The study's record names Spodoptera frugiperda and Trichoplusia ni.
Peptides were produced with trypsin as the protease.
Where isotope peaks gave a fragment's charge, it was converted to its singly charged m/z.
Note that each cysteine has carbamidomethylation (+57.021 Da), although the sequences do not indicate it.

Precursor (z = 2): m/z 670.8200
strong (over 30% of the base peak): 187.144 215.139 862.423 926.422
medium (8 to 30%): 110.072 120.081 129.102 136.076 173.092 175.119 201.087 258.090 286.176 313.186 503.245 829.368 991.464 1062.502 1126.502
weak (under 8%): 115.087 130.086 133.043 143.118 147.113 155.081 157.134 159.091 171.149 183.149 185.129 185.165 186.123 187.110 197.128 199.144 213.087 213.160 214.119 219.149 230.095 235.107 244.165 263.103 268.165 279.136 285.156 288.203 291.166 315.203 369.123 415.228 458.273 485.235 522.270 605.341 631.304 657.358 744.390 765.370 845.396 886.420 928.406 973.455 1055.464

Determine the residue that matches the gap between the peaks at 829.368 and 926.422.
A gap of 97.054 fits proline (P), residue mass 97.053.

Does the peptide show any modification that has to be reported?
Yes, this peptide has oxidation on M9.

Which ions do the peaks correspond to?
mz,ion
175.119,y1
288.203,y2
522.270,y4
829.368,y6
926.422,y7
1055.464,y8
1126.502,y9
215.139,b2
286.176,b3
458.273,y4-CH4SO
605.341,y5-CH4SO
765.370,y6-CH4SO
862.423,y7-CH4SO
991.464,y8-CH4SO
1062.502,y9-CH4SO
197.128,b2-H2O
268.165,b3-H2O
187.144,a2
157.134,int(LA-CO)
173.092,int(AE-CO)
185.129,int(LA)
201.087,int(AE)
230.095,int(PC-CO)
235.107,int(FS)
258.090,int(PC)
120.081,imm F
133.043,imm C(cam)

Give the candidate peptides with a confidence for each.
- TLAEPCFSM(+15.99)LR: secure

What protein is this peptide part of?
Insulin-degrading enzyme (LOC118278737, A0A9R0E5S9, Spodoptera frugiperda), residues 801 to 811 (other genes whose proteins hold it: 1).

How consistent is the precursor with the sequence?
Using the theoretical m/z of 670.8205, one obtains an error of -0.7 ppm.

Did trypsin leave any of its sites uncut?
It has none.

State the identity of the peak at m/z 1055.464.
m/z 1055.464 is y8: the last 8 residues (EPCFSMLR), charge 1+.